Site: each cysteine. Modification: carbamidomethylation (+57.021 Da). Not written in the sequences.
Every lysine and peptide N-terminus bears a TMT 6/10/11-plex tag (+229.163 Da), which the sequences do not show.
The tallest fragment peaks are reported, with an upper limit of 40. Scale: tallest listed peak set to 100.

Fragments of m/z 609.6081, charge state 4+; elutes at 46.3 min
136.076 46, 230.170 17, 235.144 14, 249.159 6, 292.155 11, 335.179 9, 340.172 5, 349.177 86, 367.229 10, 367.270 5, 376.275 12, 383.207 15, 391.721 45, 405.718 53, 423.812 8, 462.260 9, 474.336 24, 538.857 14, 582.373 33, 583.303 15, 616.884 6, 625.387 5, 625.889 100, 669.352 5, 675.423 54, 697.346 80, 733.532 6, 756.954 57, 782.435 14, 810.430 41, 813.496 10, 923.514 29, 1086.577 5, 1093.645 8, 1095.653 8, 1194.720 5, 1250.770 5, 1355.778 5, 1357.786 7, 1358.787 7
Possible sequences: {"HSENILYVSSETIKK": "confident"}
Calculated mass: 2434.4040 Da
Matched intensity: 85%
Bond coverage: 13 of 14
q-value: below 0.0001
Source protein: Glycine N-acyltransferase (Glyat, Q91XE0)
Location: 128-142
Organism: Mus musculus
Residues whose order the peaks leave open: S2-E3
What each peak is: 625.889 -> y7++, 349.177 -> b4++, 697.346 -> b4, 756.954 -> y9++, 675.423 -> y8++, 405.718 -> b5++, 136.076 -> immonium Y, 810.430 -> b5, 582.373 -> y6++, 923.514 -> b6, 474.336 -> y4++, 230.170 -> cleaved tag, 583.303 -> b3, 782.435 -> a5, 538.857 -> y5++, 376.275 -> y1, 292.155 -> b3++, 367.229 -> b1, 813.496 -> y10++, 462.260 -> b6++, 423.812 -> y3++, 733.532 -> y2, 616.884 -> y7-H2O++, 669.352 -> a4, 1086.577 -> b7, 1250.770 -> y7, 367.270 -> y2++, 340.172 -> b4-H2O++

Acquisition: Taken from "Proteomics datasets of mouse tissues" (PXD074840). The origin of the sample is Mus musculus. Experimental condition: strain: C57BL/6N; sex: male and female mixed in TMT set. The digest was prepared with trypsin. Instrument = Orbitrap Exploris 240; fragmentation = HCD.